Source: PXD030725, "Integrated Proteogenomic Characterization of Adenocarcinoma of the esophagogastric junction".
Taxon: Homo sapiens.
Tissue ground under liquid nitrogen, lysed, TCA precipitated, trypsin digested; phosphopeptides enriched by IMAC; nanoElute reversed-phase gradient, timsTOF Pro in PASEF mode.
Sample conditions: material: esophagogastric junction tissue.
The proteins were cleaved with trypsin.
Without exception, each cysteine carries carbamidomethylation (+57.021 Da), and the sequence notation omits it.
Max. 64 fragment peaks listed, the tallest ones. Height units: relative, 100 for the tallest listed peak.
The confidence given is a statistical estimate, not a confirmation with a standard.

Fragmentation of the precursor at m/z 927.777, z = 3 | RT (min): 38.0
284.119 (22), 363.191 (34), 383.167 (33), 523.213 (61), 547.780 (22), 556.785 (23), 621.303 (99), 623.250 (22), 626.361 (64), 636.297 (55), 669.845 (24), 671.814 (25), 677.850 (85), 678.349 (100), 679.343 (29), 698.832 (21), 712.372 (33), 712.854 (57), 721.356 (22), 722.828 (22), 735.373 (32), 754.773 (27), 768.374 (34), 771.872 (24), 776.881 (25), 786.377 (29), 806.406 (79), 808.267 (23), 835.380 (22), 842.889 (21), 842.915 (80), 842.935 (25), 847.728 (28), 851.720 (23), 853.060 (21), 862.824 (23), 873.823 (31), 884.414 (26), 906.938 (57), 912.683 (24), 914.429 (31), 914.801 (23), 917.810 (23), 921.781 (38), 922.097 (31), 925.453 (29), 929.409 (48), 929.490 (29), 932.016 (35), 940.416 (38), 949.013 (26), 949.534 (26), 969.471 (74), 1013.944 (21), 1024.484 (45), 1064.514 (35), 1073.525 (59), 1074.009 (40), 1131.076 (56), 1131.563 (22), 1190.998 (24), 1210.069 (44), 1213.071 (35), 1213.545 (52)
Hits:
#1 RPVSVSPSSSQEISENQYAVICSEK, 0.98
Chemical formula: C116H189N33O44S
Theoretical neutral mass: 2780.3287 Da
Share of listed intensity explained: 51%
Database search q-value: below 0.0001
Order not shown by the fragments: R1-S6, P7-Q11, E15-N16, S23-K25
Annotated peaks: 363.191 -> y3, 523.213 -> y4, 547.780 -> b11-H2O(2+), 556.785 -> b11(2+), 621.303 -> b12(2+), 626.361 -> b6, 636.297 -> y5, 677.850 -> b13(2+), 678.349 -> b13(2+) isotope, 712.372 -> b14-H2O(2+), 712.854 -> b14-NH3(2+), 721.356 -> b14(2+), 735.373 -> y6, 776.881 -> b15-H2O(2+), 806.406 -> y7, 835.380 -> y14(2+), 842.915 -> b16(2+), 906.938 -> b17(2+), 921.781 -> p-H2O(3+), 922.097 -> p-NH3(3+), 969.471 -> y8, 1064.514 -> b20-H2O(2+), 1073.525 -> b20(2+), 1210.069 -> b22(2+)